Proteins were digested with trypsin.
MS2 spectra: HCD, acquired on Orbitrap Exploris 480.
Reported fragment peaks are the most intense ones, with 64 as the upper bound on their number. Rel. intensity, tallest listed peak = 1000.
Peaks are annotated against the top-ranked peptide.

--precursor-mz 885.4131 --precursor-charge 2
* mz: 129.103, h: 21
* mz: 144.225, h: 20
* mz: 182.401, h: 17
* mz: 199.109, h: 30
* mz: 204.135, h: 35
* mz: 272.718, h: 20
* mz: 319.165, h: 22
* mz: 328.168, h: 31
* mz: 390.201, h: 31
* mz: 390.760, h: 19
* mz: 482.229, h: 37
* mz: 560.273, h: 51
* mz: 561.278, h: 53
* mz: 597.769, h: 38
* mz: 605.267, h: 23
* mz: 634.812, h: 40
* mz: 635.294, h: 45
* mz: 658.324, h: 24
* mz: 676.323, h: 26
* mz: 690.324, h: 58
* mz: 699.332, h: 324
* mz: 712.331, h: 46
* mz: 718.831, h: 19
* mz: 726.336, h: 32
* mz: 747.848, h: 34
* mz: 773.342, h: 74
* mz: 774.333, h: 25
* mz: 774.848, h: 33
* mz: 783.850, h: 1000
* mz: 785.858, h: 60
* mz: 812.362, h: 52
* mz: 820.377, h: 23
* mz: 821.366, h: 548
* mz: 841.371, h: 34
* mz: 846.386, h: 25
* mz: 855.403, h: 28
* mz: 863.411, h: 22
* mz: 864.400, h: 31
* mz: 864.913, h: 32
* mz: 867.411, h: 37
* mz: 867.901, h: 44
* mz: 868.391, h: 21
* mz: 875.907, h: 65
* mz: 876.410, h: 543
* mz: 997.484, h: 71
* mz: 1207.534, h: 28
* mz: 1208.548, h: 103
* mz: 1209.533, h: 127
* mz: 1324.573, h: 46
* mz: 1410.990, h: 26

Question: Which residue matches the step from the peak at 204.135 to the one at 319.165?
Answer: The gap amounts to 115.030; the matching residue is aspartate (D) at residue mass 115.027.

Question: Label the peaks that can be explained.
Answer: 129.10 y1-18; 204.14 y2; 319.17 y3; 482.23 y4; 634.81 y10^2; 658.32 b6; 690.32 y11-18^2; 699.33 y11^2; 712.33 y6; 726.34 b12^2; 747.85 y12-18^2; 773.34 b7; 774.85 b13-18^2; 783.85 b13^2; 812.36 b14^2; 841.37 y7; 876.41 p-18^2; 997.48 y8

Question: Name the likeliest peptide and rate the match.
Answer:
#1 VTGDERDREMVYDGK	very strong, 99%

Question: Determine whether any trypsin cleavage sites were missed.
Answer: The enzyme failed to cut after R6 and R8, giving a count of 2.

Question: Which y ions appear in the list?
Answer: y2, y3, y4, y6, y7, y8, y10 and y11.

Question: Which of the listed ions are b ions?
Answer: b6, b7, b12, b13 and b14.